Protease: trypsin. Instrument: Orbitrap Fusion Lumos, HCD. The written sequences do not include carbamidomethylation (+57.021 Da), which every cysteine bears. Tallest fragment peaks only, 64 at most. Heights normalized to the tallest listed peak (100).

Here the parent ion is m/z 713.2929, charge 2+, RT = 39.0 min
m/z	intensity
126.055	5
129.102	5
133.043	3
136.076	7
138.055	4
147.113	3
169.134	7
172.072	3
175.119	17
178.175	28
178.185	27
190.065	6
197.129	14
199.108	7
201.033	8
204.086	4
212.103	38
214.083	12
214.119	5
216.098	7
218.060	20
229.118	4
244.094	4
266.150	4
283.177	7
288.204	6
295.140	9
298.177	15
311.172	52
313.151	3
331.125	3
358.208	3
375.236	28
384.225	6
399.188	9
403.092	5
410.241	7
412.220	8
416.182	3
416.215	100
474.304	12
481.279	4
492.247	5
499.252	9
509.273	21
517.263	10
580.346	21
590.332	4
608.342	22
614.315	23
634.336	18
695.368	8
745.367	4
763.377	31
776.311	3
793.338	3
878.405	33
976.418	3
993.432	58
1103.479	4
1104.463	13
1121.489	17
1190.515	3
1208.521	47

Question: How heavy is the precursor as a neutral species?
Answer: Neutral mass: 1424.571 Da; formula: (m/z − 1.00728) × 2.

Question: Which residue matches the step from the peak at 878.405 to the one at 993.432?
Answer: They sit 115.027 apart, and that matches aspartate (D) (residue mass 115.027).

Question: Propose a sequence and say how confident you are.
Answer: GCSQDDECVSLR
Estimated confidence: confident, 99%
Other candidates: none in contention

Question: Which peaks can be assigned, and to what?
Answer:
y8: 993.432
y10: 1208.521
y7: 878.405
y6: 763.377
y3: 375.236
b2: 218.060
y5: 634.336
y9: 1121.489
y1: 175.119
y9-NH3: 1104.463
y4: 474.304
a2: 190.065
y2: 288.204
y6-H2O: 745.367
y9-H2O: 1103.479
int SQD: 331.125
y3-NH3: 358.208
y10-H2O: 1190.515
imm C(cam): 133.043

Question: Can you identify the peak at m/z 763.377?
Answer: m/z 763.377 is identified as y6, representing the last 6 residues (ECVSLR), charge 1+.